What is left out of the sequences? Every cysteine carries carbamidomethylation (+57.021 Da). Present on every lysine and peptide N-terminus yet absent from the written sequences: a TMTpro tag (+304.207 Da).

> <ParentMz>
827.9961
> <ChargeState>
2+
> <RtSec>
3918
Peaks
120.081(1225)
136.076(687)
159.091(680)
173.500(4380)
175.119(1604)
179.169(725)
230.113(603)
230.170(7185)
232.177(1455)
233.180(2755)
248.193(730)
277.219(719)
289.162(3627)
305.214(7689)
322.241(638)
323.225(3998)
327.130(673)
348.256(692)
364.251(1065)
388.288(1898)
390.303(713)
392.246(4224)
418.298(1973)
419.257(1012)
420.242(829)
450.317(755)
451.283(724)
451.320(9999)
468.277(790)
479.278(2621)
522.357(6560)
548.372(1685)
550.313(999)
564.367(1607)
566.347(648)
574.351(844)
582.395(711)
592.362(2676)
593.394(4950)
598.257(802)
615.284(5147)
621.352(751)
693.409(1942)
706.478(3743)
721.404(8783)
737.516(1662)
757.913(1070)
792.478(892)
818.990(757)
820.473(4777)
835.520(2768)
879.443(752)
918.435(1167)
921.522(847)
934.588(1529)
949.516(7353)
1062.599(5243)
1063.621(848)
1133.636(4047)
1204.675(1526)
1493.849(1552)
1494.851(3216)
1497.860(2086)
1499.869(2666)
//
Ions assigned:
| m/z | ion |
|---|---|
| 451.320 | y1 +K |
| 522.357 | y2 +A |
| 593.394 | y3 +A |
| 706.478 | y4 +L |
| 835.520 | y5 +E |
| 934.588 | y6 +V |
| 1063.621 | y7 +E |
| 392.246 | b1 +S |
| 479.278 | b2 +S |
| 592.362 | b3 +L |
| 721.404 | b4 +E |
| 820.473 | b5 +V |
| 949.516 | b6 +E |
| 1062.599 | b7 +L |
| 1133.636 | b8 +A |
| 1204.675 | b9 +A |
| 574.351 | b3-H2O |
| 364.251 | a1 |
| 451.283 | a2 |
| 564.367 | a3 |
| 693.409 | a4 |
| 792.478 | a5 |
| 921.522 | a6 |
| 818.990 | prec-H2O^2 |
| 305.214 | whole tag |
Top hit: SSLEVELAAK
Assignment confidence: 99%
Close rivals: nothing close
Mods: only the fixed ones
Formula: C61[13C]14H129N13[15N]4O23
Precursor error: -1.3 ppm
Intensity explained: 57%
Measured neutral mass: 1653.978 Da
Order taken from the database: none

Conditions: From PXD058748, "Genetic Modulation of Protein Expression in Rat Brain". Sample: Rattus norvegicus. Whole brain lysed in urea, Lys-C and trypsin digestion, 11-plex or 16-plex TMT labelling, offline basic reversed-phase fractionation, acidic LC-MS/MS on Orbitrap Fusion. Sample details: material: whole brain. The protease here was trypsin. Which instrument and fragmentation? Orbitrap Fusion and HCD.